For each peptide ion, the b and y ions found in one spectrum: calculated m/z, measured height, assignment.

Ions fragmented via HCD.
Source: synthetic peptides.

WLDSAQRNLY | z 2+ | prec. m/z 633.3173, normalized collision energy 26
182.081   80 y1
295.165   40 y2
300.171   230 b2
415.198   70 b3
486.238   140 b8²⁺
502.230   20 b4
542.780   150 b9²⁺
565.309   70 y4
573.267   20 b5
693.368   120 y5
764.405   100 y6
851.437   240 y7
857.426   40 b7
966.464   999 y8
971.469   100 b8
1079.548   200 y9
1084.553   60 b9

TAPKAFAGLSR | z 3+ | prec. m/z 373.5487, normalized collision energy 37
173.092   280 b2
175.119   350 y1
262.151   310 y2
375.235   90 y3
425.251   60 y8²⁺
432.257   579 y4
469.277   20 b5
503.294   360 y5
616.345   10 b6
650.362   480 y6
721.399   999 y7
849.494   210 y8

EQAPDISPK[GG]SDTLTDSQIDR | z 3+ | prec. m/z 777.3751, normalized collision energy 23
175.119   30 y1
258.108   190 b2
290.146   30 y2
329.146   200 b3
403.230   30 y3
417.701   30 y7²⁺
474.243   20 y8²⁺
524.767   20 y9²⁺
531.289   20 y4
618.321   100 y5
654.309   50 b6
733.348   160 y6
741.341   40 b7
746.866   20 y12²⁺
748.865   20 b13²⁺
795.392   350 y13²⁺
834.395   320 y7
838.908   340 y14²⁺
895.450   70 y15²⁺
947.479   80 y8
952.963   40 y16²⁺
1001.490   999 y17²⁺
1037.008   370 y18²⁺
1048.527   40 y9
1163.554   30 y10
1250.586   40 y11

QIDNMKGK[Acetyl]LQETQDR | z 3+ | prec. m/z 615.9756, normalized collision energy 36
175.119   599 y1
242.150   100 b2
290.146   150 y2
418.204   180 y3
519.252   849 y4
622.833   360 y10²⁺
648.295   929 y5
688.354   110 y11²⁺
745.375   100 y12²⁺
776.353   999 y6
787.377   509 b7
802.888   240 y13²⁺
889.437   649 y7
1059.543   170 y8
1116.564   809 y9
1244.659   110 y10

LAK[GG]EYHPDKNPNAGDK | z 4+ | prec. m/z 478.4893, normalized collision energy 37
147.113   280 y1
185.128   190 b2
262.140   160 y2
301.151   150 y6²⁺
319.161   310 y3
352.509   50 y10³⁺
358.172   50 y7²⁺
390.198   500 y4
398.195   30 y11³⁺
422.220   70 y8²⁺
427.266   90 b3
479.733   40 y9²⁺
504.241   280 y5
528.259   450 y10²⁺
576.276   30 y14³⁺
596.789   150 y11²⁺
598.807   20 b9²⁺
599.955   20 y15³⁺
601.294   999 y6
655.828   40 b10²⁺
678.321   80 y12²⁺
715.337   310 y7
719.372   40 b5
742.842   210 y13²⁺
843.432   180 y8
856.431   50 b6
863.911   20 y14²⁺
958.459   120 y9
1055.512   340 y10
1192.571   10 y11

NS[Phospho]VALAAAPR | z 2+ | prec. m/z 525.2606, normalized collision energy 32
175.119   70 y1
272.172   100 y2
282.049   70 b2
299.687   10 y6²⁺
343.209   100 y3
381.117   40 b3
414.246   290 y4
452.154   50 b4
485.283   619 y5
598.367   559 y6
669.404   999 y7
768.473   120 y8

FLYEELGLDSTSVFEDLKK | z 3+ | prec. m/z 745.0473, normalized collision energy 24
147.113   20 y1
261.160   400 b2
275.208   20 y2
388.292   20 y3
424.223   60 b3
503.319   20 y4
553.266   30 b4
577.309   20 y10²⁺
632.361   20 y5
634.822   30 y11²⁺
682.308   30 b5
691.364   30 y12²⁺
719.875   280 y13²⁺
776.417   180 y14²⁺
779.430   70 y6
795.392   30 b6
840.938   210 y15²⁺
852.414   10 b7
878.498   20 y7
905.459   280 y16²⁺
965.530   40 y8
986.991   999 y17²⁺
1043.533   60 y18²⁺
1044.015   70 b18²⁺
1066.578   20 y9
1153.610   30 y10
1268.637   40 y11
1438.742   20 y13

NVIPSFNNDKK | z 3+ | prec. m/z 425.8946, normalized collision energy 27
147.113   60 y1
214.119   200 b2
275.208   120 y2
327.203   50 b3
383.198   10 y6²⁺
426.714   40 y7²⁺
475.241   999 y8²⁺
504.278   20 y4
531.783   170 y9²⁺
618.321   40 y5
765.389   70 y6
852.421   150 y7
949.474   80 y8

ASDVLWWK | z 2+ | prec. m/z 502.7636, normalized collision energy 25
147.113   230 y1
159.076   440 b2
274.103   320 b3
333.192   270 y2
366.216   20 y5²⁺
373.172   220 b4
423.729   10 y6²⁺
467.245   70 y7²⁺
486.256   110 b5
519.271   460 y3
632.355   759 y4
672.335   50 b6
731.424   320 y5
846.451   999 y6
933.483   310 y7

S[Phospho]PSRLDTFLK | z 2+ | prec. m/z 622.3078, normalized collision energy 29
147.113   300 y1
260.197   160 y2
407.265   30 y3
446.766   20 y7²⁺
490.282   270 y8²⁺
508.313   240 y4
538.809   999 y9²⁺
623.340   20 y5
736.303   60 b6
736.424   20 y6
837.350   50 b7
984.419   150 b8
1097.503   90 b9

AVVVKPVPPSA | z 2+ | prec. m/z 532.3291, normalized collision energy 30
171.113   549 b2
270.181   320 b3
274.140   270 y3
369.250   130 b4
371.193   999 y4
395.763   120 b8²⁺
567.314   140 y6
594.397   60 b6
693.466   509 b7
695.409   200 y7
790.519   60 b8
794.477   280 y8
893.545   410 y9

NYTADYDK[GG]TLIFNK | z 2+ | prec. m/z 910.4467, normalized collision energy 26
147.113   100 y1
261.156   400 y2
278.114   649 b2
379.161   310 b3
408.224   999 y3
450.198   50 b4
521.308   370 y4
565.225   130 b5
628.338   50 y9²⁺
634.392   190 y5
685.851   90 y10²⁺
706.838   20 b11²⁺
721.370   80 y11²⁺
728.289   60 b6
735.440   220 y6
771.894   490 y12²⁺
843.316   70 b7
853.425   320 y13²⁺
977.578   170 y7
1085.453   70 b8
1092.605   310 y8
1186.501   40 b9
1255.668   310 y9
1299.585   110 b10
1370.695   410 y10
1412.669   210 b11
1441.732   470 y11
1542.780   350 y12
1559.738   60 b12